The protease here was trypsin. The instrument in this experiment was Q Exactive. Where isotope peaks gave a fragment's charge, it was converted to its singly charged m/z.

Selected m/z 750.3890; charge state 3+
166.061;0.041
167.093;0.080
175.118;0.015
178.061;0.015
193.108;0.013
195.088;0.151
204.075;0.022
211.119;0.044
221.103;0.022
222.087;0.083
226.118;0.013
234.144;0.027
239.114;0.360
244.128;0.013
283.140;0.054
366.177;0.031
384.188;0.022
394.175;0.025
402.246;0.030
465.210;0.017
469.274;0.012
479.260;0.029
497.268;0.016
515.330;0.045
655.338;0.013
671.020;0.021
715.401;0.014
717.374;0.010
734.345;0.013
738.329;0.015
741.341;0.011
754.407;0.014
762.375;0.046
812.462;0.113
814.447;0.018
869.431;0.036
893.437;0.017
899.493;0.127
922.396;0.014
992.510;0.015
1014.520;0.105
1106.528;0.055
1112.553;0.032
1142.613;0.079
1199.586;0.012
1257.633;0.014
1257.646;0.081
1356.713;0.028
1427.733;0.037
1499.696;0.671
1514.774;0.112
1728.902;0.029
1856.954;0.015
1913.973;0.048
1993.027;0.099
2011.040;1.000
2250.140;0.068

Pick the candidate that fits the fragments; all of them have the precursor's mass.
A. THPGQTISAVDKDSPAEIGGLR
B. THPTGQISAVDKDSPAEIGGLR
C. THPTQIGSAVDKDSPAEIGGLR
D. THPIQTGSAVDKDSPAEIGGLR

Answer: A
In terms of matched b and y ions, the counts are 20 for A, 18 for B, 18 for C and 17 for D.

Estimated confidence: 0.99
Explained peaks: y1 (175.118), a2 (211.119), b2-18 (221.103), b2 (239.114), int DK (244.128), int PGQ (283.140), int PGQT (384.188), y4 (402.246), int PGQTI (497.268), y5 (515.330), y20^3 (671.020), y7 (715.401), b7-18 (717.374), y8 (812.462), y16^2 (814.447), b9 (893.437), y9 (899.493), b10 (992.510), y10 (1014.520), y11 (1142.613), y12 (1257.646), y13 (1356.713), y14 (1427.733), y15 (1514.774), y17 (1728.902), y18 (1856.954), y19 (1913.973), y20-18 (1993.027), y20 (2011.040)